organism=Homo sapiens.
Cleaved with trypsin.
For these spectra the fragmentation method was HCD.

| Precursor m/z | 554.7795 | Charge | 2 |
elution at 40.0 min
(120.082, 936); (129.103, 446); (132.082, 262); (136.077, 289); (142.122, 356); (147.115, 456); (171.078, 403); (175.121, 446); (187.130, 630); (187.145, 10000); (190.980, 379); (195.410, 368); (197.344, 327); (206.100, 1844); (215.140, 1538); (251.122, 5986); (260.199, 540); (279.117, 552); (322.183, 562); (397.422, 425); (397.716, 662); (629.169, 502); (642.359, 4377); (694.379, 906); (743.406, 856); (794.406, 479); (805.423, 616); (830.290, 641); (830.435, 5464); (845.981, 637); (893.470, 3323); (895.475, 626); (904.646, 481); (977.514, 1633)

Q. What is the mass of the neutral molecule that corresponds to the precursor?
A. The expression (m/z − 1.00728) × 2 evaluates to 1107.544 Da.

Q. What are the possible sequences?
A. MFSTPELQR
Chance of being right: 0.99

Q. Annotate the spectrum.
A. 251.122 -> a2+, 830.435 -> y7+, 642.359 -> y5+, 977.514 -> y8+, 120.082 -> imm(F), 743.406 -> y6+, 279.117 -> b2+, 175.121 -> y1+

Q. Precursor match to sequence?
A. m/z (calc) = 554.7764; error = +5.6 ppm.

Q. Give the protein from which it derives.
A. Ubiquitin-protein ligase E3B (UBE3B, Q7Z3V4), residues 914 to 922.

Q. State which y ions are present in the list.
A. y1, y5, y6, y7 and y8.

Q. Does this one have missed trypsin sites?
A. None were missed.